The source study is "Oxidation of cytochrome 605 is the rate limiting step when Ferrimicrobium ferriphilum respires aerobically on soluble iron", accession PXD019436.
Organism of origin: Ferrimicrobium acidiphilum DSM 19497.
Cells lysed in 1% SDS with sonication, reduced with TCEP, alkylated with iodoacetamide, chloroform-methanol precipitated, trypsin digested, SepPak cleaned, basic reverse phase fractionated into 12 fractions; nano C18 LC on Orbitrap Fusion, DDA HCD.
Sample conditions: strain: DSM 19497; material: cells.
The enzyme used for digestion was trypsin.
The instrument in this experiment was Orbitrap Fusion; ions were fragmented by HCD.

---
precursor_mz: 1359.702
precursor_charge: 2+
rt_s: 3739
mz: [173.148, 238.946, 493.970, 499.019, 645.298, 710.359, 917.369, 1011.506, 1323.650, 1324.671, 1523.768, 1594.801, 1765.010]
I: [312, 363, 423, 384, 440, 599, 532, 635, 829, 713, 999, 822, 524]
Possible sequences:
#1 ANDVAIADQLLASIGQISDIFWETK | uncertain
Assignments: y13 at 1523.768, y11 at 1323.650, y14 at 1594.801, b10 at 1011.506